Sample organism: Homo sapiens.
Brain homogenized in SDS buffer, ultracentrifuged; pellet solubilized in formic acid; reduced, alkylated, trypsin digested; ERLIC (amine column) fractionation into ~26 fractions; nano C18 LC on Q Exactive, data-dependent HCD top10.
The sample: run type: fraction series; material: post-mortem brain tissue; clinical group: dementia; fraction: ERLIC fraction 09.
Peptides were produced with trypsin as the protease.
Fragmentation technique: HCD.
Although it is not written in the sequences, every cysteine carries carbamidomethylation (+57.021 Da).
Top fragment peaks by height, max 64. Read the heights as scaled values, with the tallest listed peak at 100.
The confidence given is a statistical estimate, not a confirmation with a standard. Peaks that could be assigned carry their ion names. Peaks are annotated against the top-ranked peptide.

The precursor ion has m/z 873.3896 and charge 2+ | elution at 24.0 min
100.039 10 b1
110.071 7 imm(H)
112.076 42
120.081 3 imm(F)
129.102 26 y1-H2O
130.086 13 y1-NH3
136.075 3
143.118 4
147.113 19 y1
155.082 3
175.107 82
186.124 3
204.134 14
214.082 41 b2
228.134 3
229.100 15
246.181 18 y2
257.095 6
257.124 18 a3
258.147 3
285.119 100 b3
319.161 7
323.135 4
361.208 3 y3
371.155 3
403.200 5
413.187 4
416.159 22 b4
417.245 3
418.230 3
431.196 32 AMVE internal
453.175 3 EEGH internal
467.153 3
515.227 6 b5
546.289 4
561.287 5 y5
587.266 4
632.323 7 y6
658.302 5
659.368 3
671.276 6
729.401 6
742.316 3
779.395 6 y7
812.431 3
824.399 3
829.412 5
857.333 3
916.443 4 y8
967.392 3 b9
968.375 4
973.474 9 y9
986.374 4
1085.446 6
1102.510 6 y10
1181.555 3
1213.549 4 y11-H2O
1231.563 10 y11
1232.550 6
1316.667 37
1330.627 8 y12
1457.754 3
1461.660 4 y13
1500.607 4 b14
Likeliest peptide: [Acetyl]-GNAMVEEGHFAAEDVK, probability 99%
Molecular formula: C74H112N20O27S
Calculated mass: 1744.7726 Da
Matched intensity: 55%
From protein: Spectrin alpha chain, non-erythrocytic 1 (SPTAN1, Q13813)
Location: 847-862
Precursor neutral mass: 1744.765 Da